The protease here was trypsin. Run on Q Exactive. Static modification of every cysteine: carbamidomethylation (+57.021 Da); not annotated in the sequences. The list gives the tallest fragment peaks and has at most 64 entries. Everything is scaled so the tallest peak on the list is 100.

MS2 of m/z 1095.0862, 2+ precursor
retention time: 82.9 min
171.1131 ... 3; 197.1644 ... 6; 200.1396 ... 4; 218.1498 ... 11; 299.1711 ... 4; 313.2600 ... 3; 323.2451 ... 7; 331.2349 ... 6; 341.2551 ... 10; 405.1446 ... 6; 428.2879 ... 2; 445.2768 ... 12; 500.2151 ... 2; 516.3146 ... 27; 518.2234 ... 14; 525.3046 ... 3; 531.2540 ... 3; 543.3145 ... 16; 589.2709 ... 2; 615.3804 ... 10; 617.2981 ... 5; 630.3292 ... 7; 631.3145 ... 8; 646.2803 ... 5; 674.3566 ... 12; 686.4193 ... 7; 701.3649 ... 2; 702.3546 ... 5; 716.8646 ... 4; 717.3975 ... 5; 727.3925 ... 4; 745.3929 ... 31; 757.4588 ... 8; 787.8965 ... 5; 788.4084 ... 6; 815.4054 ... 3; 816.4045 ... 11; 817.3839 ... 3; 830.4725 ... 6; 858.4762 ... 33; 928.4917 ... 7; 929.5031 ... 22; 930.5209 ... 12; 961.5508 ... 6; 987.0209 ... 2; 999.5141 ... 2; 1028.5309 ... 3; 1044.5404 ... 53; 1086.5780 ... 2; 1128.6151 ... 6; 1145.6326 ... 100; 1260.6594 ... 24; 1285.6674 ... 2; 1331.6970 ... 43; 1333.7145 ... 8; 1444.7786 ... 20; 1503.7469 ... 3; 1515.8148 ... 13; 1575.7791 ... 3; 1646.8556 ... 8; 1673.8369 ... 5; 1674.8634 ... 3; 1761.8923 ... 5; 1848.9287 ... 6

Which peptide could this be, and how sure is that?
KVLSDMAIADPSGFAAVANIAK
Probability: 0.99

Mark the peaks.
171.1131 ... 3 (internal AV); 197.1644 ... 6 (n/a); 200.1396 ... 4 (y2-18); 218.1498 ... 11 (y2); 299.1711 ... 4 (internal ANI); 313.2600 ... 3 (a3); 323.2451 ... 7 (b3-18); 331.2349 ... 6 (y3); 341.2551 ... 10 (b3); 405.1446 ... 6 (internal SDMA); 428.2879 ... 2 (b4); 445.2768 ... 12 (y4); 500.2151 ... 2 (n/a); 516.3146 ... 27 (y5); 518.2234 ... 14 (n/a); 525.3046 ... 3 (b5-18); 531.2540 ... 3 (internal PSGFAA); 543.3145 ... 16 (b5); 589.2709 ... 2 (n/a); 615.3804 ... 10 (y6); 617.2981 ... 5 (n/a); 630.3292 ... 7 (n/a); 631.3145 ... 8 (n/a); 646.2803 ... 5 (n/a); 674.3566 ... 12 (b6); 686.4193 ... 7 (y7); 701.3649 ... 2 (n/a); 702.3546 ... 5 (n/a); 716.8646 ... 4 (b14^2); 717.3975 ... 5 (a7); 727.3925 ... 4 (n/a); 745.3929 ... 31 (b7); 757.4588 ... 8 (y8); 787.8965 ... 5 (b16^2); 788.4084 ... 6 (n/a); 815.4054 ... 3 (n/a); 816.4045 ... 11 (n/a); 817.3839 ... 3 (n/a); 830.4725 ... 6 (n/a); 858.4762 ... 33 (b8); 928.4917 ... 7 (n/a); 929.5031 ... 22 (b9); 930.5209 ... 12 (n/a); 961.5508 ... 6 (y10); 987.0209 ... 2 (n/a); 999.5141 ... 2 (n/a); 1028.5309 ... 3 (n/a); 1044.5404 ... 53 (b10); 1086.5780 ... 2 (precursor-17^2); 1128.6151 ... 6 (y12-17); 1145.6326 ... 100 (y12); 1260.6594 ... 24 (y13); 1285.6674 ... 2 (n/a); 1331.6970 ... 43 (y14); 1333.7145 ... 8 (n/a); 1444.7786 ... 20 (y15); 1503.7469 ... 3 (b15); 1515.8148 ... 13 (y16); 1575.7791 ... 3 (n/a); 1646.8556 ... 8 (y17); 1673.8369 ... 5 (n/a); 1674.8634 ... 3 (n/a); 1761.8923 ... 5 (y18); 1848.9287 ... 6 (y19)

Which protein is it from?
Large ribosomal subunit protein bL20 (rplT, Q1D6E1), residues 92 to 113.